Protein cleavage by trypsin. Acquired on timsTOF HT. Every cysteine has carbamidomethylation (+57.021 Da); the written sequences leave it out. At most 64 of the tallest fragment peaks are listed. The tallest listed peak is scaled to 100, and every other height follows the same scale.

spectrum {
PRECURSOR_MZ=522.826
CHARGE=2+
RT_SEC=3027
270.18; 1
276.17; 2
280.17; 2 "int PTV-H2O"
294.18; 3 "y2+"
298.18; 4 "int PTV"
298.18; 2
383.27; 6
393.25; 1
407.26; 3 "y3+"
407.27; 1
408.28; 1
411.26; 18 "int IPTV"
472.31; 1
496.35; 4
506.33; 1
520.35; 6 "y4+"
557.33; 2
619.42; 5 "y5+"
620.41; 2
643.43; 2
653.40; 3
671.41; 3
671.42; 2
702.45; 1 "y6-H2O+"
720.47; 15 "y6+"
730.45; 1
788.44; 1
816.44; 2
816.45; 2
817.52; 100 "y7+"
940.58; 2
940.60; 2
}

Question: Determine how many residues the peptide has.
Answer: Peptide length = 9 residues.

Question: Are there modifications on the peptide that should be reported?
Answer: No.

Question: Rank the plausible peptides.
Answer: NIPTVLIFK, probability 0.99

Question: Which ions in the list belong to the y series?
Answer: y2, y3, y4, y5, y6 and y7.

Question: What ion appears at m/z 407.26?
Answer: At m/z 407.26 the ion is y3+, which denotes the last 3 residues (IFK), charge 1+.